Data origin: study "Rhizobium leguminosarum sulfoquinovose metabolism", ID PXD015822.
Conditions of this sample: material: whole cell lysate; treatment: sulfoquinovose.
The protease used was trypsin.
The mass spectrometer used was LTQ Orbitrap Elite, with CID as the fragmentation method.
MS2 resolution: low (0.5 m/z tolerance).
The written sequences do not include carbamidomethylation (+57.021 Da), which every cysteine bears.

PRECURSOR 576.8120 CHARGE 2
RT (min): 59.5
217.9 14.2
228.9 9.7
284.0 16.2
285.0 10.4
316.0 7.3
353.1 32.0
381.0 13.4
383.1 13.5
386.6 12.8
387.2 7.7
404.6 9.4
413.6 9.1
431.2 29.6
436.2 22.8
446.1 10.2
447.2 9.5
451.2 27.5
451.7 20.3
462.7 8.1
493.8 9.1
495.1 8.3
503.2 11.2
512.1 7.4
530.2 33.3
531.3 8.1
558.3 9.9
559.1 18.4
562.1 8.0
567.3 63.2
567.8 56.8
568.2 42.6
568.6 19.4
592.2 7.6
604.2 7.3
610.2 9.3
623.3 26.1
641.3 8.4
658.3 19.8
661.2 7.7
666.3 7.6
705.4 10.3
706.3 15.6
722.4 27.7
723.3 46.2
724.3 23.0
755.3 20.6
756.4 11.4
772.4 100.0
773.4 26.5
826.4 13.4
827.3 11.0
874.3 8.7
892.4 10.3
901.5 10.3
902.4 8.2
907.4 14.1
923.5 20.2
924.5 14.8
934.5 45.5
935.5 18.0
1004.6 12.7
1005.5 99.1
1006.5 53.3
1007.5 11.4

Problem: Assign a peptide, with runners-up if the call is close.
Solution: [Gln->pyro-Glu]-QGLVNQVFHK, almost certain, 99%

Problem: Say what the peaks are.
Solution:
- 284.0: y2
- 353.1: a4
- 381.0: b4
- 387.2: y6^2+
- 431.2: y3
- 436.2: y7^2+
- 495.1: b5
- 530.2: y4
- 531.3: y4 13C
- 567.3: precursor-H2O^2+
- 623.3: b6
- 641.3: y5-NH3
- 658.3: y5
- 705.4: b7-NH3
- 722.4: b7
- 755.3: y6-NH3
- 756.4: y6-NH3 13C
- 772.4: y6
- 773.4: y6 13C